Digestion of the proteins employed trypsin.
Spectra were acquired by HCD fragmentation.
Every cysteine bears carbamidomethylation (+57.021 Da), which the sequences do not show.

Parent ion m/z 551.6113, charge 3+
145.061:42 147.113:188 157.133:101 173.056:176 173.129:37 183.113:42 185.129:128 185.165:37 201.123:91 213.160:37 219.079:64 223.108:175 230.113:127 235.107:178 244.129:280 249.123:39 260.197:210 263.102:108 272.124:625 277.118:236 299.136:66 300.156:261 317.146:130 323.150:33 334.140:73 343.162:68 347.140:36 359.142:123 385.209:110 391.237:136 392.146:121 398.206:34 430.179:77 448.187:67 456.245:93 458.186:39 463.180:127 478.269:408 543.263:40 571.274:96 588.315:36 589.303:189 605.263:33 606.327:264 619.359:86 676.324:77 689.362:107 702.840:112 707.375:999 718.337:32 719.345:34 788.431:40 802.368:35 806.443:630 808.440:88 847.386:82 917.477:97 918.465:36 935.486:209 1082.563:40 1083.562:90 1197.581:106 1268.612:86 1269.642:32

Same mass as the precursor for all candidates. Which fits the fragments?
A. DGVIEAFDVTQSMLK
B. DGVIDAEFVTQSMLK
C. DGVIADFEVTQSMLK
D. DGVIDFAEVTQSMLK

It's C: DGVIADFEVTQSMLK.

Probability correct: 99%
Peak identities:
145.061: a2
147.113: y1
157.133: internal IA-CO
173.056: b2
173.129: internal VT-CO
183.113: internal VT-H2O
185.129: internal IA
185.165: internal VI-CO
201.123: internal VT
213.160: internal VI
219.079: internal SM
230.113: internal TQ
235.107: internal DF-CO
244.129: a3
249.123: internal FE-CO
260.197: y2
263.102: internal DF
272.124: b3
277.118: internal FE
299.136: internal TQS-H2O
300.156: internal IAD
317.146: internal TQS
334.140: internal ADF
347.140: internal QSM
385.209: b4
391.237: y3
392.146: internal DFE
448.187: internal TQSM
456.245: b5
463.180: internal ADFE
478.269: y4
571.274: b6
588.315: y5-H2O
589.303: y5-NH3
606.327: y5
689.362: y6-H2O
707.375: y6
718.337: b7
788.431: y7-H2O
806.443: y7
847.386: b8
917.477: y8-H2O
918.465: y8-NH3
935.486: y8
1082.563: y9
1197.581: y10
1268.612: y11